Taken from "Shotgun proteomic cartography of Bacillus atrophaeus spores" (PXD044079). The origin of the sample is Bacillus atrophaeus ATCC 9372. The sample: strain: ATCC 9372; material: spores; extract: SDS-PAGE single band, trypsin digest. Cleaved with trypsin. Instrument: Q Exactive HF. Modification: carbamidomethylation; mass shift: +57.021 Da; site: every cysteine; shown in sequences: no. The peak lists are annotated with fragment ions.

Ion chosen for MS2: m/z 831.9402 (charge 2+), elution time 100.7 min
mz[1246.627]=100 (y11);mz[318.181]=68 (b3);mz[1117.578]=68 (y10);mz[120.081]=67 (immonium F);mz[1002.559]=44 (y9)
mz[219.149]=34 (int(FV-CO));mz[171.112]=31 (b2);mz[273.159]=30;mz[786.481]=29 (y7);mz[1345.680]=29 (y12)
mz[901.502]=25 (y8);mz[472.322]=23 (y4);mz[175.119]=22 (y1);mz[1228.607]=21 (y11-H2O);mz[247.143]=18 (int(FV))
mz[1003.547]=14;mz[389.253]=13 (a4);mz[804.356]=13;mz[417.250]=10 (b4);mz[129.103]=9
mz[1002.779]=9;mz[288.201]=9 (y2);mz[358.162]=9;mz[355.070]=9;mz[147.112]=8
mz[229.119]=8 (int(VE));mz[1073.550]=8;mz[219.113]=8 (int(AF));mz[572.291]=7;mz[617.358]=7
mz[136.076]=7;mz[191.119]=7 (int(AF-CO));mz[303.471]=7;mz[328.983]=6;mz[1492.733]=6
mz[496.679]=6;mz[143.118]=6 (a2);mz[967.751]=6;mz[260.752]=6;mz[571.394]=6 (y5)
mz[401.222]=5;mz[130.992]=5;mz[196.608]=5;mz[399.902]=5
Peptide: VAFVEDTDTNVALIR (99%)
Modifications: none
Elemental formula: C73H119N19O25
Theoretical neutral mass: 1661.8625 Da
Precursor mass error: +2.0 ppm
Bonds covered: 11 of 14
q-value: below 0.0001
From protein: Component of the GerA germination receptor (BATR1942_14445, A0ABN3ZDU7)
Residues: 137-151
Organism: Bacillus atrophaeus
Neutral mass: 1661.866 Da
Order taken from the database: V1-A2, T9-N10, A12-L13